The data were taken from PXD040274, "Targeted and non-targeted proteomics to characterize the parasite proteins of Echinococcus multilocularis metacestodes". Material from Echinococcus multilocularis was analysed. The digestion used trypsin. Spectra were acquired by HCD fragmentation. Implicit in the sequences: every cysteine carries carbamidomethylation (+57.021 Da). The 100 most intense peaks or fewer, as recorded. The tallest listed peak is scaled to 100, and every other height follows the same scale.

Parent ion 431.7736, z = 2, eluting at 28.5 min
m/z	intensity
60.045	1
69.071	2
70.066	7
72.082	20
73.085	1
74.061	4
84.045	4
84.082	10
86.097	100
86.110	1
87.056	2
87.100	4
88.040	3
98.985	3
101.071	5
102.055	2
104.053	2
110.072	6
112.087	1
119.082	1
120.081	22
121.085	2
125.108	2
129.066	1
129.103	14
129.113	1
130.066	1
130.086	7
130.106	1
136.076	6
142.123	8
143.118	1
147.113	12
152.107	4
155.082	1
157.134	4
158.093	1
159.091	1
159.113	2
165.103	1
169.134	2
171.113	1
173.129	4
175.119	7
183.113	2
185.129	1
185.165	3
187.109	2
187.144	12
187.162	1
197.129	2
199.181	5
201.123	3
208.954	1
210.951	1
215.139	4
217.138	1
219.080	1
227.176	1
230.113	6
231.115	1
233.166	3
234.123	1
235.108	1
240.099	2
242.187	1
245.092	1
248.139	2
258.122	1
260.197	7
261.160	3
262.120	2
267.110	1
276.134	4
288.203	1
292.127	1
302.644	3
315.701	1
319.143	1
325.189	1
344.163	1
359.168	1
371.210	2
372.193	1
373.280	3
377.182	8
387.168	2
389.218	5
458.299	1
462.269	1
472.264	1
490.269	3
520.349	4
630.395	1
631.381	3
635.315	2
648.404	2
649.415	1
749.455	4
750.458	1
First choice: LTQFIIK
How sure: 0.99
Alternatives: none
Chemical formula: C42H71N9O10
Theoretical neutral mass: 861.5324 Da
Precursor error: +0.3 ppm
Share of listed intensity explained: 66%
Cleavages seen: 6 of 6
Protein: Eukaryotic translation initiation factor 5 (EmuJ_001188400, A0A068XYN2)
Position in protein: 137-143
Species: Echinococcus multilocularis
Neutral mass: 861.533 Da
Stretches of unproven order: none
Assigned peaks:
74.061,T immonium
84.045,Q-NH3 immonium
84.082,K-NH3 immonium
86.097,L/I immonium
87.100,L/I immonium M+1
101.071,Q immonium
120.081,F immonium
121.085,F immonium M+1
129.103,y1-H2O
130.086,y1-NH3
147.113,y1
187.144,a2
197.129,b2-H2O
199.181,internal-II-CO
215.139,b2
227.176,internal-II
230.113,internal-TQ
231.115,internal-TQ M+1
233.166,internal-FI-CO
242.187,y2-H2O
248.139,internal-QF-CO
260.197,y2
261.160,internal-FI
276.134,internal-QF
325.189,b3-H2O
359.168,internal-TQF-H2O
373.280,y3
377.182,internal-TQF
389.218,internal-QFI
462.269,a4
490.269,b4
520.349,y4
631.381,y5-NH3
648.404,y5
749.455,y6
750.458,y6 M+1